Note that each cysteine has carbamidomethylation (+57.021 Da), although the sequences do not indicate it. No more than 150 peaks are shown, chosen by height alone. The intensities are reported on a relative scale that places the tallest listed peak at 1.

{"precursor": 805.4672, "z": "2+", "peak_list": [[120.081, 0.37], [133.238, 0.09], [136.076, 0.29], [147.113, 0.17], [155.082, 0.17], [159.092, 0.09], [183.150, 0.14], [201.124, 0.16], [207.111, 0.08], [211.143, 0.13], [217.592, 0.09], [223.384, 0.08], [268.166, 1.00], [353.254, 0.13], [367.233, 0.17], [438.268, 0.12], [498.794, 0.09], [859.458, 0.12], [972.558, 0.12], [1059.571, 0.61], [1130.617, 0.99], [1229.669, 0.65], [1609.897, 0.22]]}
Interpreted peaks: 859.458 = y7, 972.558 = y8 +I, 1059.571 = y9 +S, 1130.617 = y10 +A, 1229.669 = y11 +V, 211.143 = b2 +IP, 268.166 = b3 +G, 183.150 = a2, 155.082 = internal PG, 201.124 = internal SI, 367.233 = internal PGIV, 438.268 = internal PGIVA
ID: IPGIVASITENIVQR [confident, 99%]
PTMs: none
Molecular formula: C71H124N20O22
Calculated monoisotopic mass: 1608.9199 Da
Precursor error: -0.0 ppm
Intensity explained: 72%
Backbone bonds with an ion: 7 of 14
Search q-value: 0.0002
Source protein: Dynein light chain, putative (Tb10.406.0615, Q389U5)
Taxon: Trypanosoma brucei
Stretches of unproven order: I1-P2, T9-R15

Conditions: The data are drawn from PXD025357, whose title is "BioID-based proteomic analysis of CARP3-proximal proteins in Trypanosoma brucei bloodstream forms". Source organism: Trypanosoma brucei. Recorded for this sample: material: cells; time: bloodstream form. Peptides were generated by digestion with trypsin. What were the spectra measured on? Q Exactive. The software merged each recognised isotope cluster into one peak at charge 1.